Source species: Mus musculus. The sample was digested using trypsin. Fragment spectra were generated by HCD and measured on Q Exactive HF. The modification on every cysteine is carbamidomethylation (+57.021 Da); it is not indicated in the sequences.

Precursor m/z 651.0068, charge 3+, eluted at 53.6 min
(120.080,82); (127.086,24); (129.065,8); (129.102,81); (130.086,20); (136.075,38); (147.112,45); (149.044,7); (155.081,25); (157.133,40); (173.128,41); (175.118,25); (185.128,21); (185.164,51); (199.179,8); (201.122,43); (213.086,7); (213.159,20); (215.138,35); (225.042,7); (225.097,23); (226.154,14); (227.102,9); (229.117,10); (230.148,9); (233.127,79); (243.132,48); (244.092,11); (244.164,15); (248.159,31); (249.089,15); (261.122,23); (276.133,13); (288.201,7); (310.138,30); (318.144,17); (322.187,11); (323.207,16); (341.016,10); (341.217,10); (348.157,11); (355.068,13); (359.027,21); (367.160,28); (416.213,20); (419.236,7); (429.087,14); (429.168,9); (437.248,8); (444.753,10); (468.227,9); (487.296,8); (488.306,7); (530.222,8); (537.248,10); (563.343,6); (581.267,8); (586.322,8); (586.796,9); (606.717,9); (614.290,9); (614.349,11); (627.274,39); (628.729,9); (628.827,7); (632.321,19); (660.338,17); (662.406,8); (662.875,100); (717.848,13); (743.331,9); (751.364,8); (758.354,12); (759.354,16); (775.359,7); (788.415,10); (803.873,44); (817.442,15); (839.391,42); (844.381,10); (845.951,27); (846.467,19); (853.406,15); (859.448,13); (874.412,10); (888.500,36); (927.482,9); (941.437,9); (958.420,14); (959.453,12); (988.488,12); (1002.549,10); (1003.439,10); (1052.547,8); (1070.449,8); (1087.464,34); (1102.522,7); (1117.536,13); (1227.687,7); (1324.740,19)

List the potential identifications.
PYGPPDPPKNPEVTTITK (0.99)

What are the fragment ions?
662.875: y12^2
129.102: y1-18
233.127: a2
147.112: y1
627.274: b6
136.075: Imm-Y
888.500: y8
248.159: y2
310.138: int PPD
367.160: int GPPD
845.951: y16^2
261.122: b2
130.086: y1-17
1324.740: y12
318.144: b3
323.207: int PPK
817.442: y15^2
614.349: y11^2
444.753: y8^2
1002.549: y9
927.482: y17^2
230.148: y2-18
437.248: int PPKN
662.406: y6
1227.687: y11
563.343: y5

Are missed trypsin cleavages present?
1 in total, after K9.

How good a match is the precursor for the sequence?
Compared with the calculated m/z (651.0106), the error amounts to -5.8 ppm.

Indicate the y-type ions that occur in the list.
y1, y2, y5, y6, y8, y9, y11, y12, y15, y16 and y17.